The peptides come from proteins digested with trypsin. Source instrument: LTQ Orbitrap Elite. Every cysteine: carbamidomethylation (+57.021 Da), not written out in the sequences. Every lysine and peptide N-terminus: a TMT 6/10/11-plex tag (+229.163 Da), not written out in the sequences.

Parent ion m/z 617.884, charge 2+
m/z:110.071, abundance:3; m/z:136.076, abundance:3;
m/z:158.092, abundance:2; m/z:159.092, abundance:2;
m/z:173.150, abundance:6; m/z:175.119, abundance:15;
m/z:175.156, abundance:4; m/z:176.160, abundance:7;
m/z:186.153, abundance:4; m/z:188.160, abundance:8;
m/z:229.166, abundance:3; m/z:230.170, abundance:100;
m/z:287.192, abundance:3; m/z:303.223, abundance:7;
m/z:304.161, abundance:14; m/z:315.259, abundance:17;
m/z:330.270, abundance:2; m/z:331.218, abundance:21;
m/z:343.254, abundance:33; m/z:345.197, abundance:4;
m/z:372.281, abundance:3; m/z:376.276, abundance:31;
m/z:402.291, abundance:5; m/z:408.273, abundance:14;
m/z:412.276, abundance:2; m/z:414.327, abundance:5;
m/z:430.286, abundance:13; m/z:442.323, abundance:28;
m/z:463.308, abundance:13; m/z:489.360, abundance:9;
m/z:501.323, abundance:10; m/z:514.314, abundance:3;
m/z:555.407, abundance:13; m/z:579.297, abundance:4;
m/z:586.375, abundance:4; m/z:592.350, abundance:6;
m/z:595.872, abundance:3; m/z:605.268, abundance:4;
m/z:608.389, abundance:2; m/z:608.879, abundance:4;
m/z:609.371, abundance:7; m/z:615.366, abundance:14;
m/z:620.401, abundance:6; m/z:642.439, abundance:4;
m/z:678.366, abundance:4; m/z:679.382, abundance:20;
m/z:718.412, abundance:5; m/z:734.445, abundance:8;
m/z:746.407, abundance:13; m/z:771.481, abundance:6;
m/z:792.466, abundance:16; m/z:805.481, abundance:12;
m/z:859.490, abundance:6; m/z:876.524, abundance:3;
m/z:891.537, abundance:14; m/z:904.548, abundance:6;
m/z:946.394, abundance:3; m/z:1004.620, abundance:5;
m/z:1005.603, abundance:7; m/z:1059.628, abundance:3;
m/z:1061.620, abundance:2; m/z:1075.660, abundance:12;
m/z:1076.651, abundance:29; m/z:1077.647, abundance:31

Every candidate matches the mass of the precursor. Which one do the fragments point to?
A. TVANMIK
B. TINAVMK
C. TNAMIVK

The answer is A, TVANMIK.

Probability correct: 99%
Peak labels:
- y1, 376.276
- y2, 489.360
- y3, 620.401
- y4, 734.445
- y5, 805.481
- y6, 904.548
- b1, 331.218
- b2, 430.286
- b3, 501.323
- b4, 615.366
- b5, 746.407
- b6, 859.490
- b2-H2O, 412.276
- a1, 303.223
- a2, 402.291
- a5, 718.412
- precursor-H2O²⁺, 608.879
- precursor-NH3²⁺, 609.371
- whole tag, 230.170